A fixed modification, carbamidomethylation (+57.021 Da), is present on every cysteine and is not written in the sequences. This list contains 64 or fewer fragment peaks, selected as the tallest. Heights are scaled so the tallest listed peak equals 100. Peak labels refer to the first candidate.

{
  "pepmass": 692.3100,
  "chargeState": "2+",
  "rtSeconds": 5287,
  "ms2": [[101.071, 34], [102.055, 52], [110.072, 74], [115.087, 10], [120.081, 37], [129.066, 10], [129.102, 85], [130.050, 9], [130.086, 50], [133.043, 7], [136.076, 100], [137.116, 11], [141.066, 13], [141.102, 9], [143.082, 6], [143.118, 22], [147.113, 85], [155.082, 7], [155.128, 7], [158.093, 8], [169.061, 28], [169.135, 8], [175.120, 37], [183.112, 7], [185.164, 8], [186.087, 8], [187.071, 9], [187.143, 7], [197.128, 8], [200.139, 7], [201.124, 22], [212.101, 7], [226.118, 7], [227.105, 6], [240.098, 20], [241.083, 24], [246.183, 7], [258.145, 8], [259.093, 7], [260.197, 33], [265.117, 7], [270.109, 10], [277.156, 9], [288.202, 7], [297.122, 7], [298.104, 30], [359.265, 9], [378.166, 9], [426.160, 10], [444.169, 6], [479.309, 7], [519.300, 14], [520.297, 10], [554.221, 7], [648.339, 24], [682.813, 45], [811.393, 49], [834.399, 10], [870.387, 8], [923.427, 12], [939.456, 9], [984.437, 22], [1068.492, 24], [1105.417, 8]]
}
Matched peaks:
* 101.071 = a1
* 102.055 = immonium E
* 129.102 = y1-H2O
* 130.086 = y1-NH3
* 133.043 = immonium C(cam)
* 136.076 = immonium Y
* 147.113 = y1
* 158.093 = a2
* 169.061 = b2-NH3
* 186.087 = b2
* 187.071 = int(GE)
* 241.083 = int(EE-H2O)
* 259.093 = int(EE)
* 260.197 = y2
* 297.122 = b3-H2O
* 298.104 = b3-NH3
* 359.265 = y3
* 426.160 = b4-H2O
* 444.169 = b4
* 519.300 = y4
* 554.221 = b5-H2O
* 648.339 = y5
* 682.813 = prec-H2O++
* 811.393 = y6
* 939.456 = y7
* 1068.492 = y8
* 1105.417 = b9-H2O
Candidates:
* QGEEQYECVLK with an M+1 precursor (90%)
Modifications: only the fixed ones
Formula: C58H91N15O22S
Theoretical neutral mass: 1381.6184 Da
Measured neutral mass: 1382.605 Da (M+1 peak)
Order not shown by the fragments: Q1-G2

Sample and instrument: The sample was taken from Homo sapiens. Conditions of this sample: material: formalin-fixed paraffin-embedded tumor tissue; clinical group: diffuse large B-cell lymphoma; mixed: patient tumor and super-SILAC cell line standard; extract: tryptic peptides, strong anion exchange fractionation. Cleavage enzyme: trypsin. Frag. method: HCD.